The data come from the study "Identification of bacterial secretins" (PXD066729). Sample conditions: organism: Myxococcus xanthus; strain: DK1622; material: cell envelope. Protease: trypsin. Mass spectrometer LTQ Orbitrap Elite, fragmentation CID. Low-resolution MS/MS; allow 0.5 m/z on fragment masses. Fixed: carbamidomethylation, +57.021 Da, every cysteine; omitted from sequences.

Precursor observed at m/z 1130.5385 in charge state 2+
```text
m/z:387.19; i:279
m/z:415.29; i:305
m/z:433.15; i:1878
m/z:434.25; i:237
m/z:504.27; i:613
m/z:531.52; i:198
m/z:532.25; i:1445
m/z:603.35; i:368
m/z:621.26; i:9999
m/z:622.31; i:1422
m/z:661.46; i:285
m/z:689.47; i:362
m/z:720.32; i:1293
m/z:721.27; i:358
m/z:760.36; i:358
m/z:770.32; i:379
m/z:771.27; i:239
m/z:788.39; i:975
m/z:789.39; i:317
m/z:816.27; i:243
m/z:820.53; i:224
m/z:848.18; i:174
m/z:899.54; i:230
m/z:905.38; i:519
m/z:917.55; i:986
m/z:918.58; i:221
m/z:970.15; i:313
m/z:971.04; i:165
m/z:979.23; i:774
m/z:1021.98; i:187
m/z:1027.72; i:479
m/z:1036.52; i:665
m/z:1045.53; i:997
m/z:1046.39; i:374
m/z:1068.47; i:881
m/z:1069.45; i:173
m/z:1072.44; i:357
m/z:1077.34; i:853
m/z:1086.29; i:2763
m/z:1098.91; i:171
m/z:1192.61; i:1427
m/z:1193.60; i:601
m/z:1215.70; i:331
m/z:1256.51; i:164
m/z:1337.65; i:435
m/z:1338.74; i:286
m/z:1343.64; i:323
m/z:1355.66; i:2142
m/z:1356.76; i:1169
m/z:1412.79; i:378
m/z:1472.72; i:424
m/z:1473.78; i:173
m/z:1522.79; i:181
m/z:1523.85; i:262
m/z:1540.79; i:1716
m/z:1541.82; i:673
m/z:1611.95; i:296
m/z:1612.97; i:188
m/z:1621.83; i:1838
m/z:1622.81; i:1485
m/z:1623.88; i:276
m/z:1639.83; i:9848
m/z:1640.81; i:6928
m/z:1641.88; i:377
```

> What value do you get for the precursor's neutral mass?
First m/z − 1.00728, then × 2: 2259.062 Da.

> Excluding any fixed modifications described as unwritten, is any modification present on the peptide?
No reportable modification.

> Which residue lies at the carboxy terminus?
A, that is, alanine.

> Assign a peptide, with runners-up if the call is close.
1) ERQQFVEQFYGQVPGYDVA: 99%

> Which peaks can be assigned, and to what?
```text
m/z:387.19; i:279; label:?
m/z:415.29; i:305; label:?
m/z:433.15; i:1878; label:?
m/z:434.25; i:237; label:?
m/z:504.27; i:613; label:?
m/z:531.52; i:198; label:?
m/z:532.25; i:1445; label:?
m/z:603.35; i:368; label:y6-H2O
m/z:621.26; i:9999; label:y6
m/z:622.31; i:1422; label:y6 isotope
m/z:661.46; i:285; label:a5
m/z:689.47; i:362; label:b5
m/z:720.32; i:1293; label:y7
m/z:721.27; i:358; label:y7 isotope
m/z:760.36; i:358; label:a6
m/z:770.32; i:379; label:b6-H2O
m/z:771.27; i:239; label:b6-H2O isotope
m/z:788.39; i:975; label:b6
m/z:789.39; i:317; label:b6 isotope
m/z:816.27; i:243; label:?
m/z:820.53; i:224; label:?
m/z:848.18; i:174; label:?
m/z:899.54; i:230; label:b7-H2O
m/z:905.38; i:519; label:y9
m/z:917.55; i:986; label:b7
m/z:918.58; i:221; label:b7 isotope
m/z:970.15; i:313; label:?
m/z:971.04; i:165; label:?
m/z:979.23; i:774; label:?
m/z:1021.98; i:187; label:?
m/z:1027.72; i:479; label:?
m/z:1036.52; i:665; label:b17++
m/z:1045.53; i:997; label:b8
m/z:1046.39; i:374; label:b8 isotope
m/z:1068.47; i:881; label:y10
m/z:1069.45; i:173; label:y10 isotope
m/z:1072.44; i:357; label:?
m/z:1077.34; i:853; label:?
m/z:1086.29; i:2763; label:b18++
m/z:1098.91; i:171; label:?
m/z:1192.61; i:1427; label:b9
m/z:1193.60; i:601; label:b9 isotope
m/z:1215.70; i:331; label:y11
m/z:1256.51; i:164; label:?
m/z:1337.65; i:435; label:b10-H2O
m/z:1338.74; i:286; label:?
m/z:1343.64; i:323; label:y12
m/z:1355.66; i:2142; label:b10
m/z:1356.76; i:1169; label:b10 isotope
m/z:1412.79; i:378; label:b11
m/z:1472.72; i:424; label:y13
m/z:1473.78; i:173; label:y13 isotope
m/z:1522.79; i:181; label:b12-H2O
m/z:1523.85; i:262; label:b12-NH3
m/z:1540.79; i:1716; label:b12
m/z:1541.82; i:673; label:b12 isotope
m/z:1611.95; i:296; label:?
m/z:1612.97; i:188; label:?
m/z:1621.83; i:1838; label:b13-H2O
m/z:1622.81; i:1485; label:?
m/z:1623.88; i:276; label:?
m/z:1639.83; i:9848; label:b13
m/z:1640.81; i:6928; label:b13 isotope
m/z:1641.88; i:377; label:?
```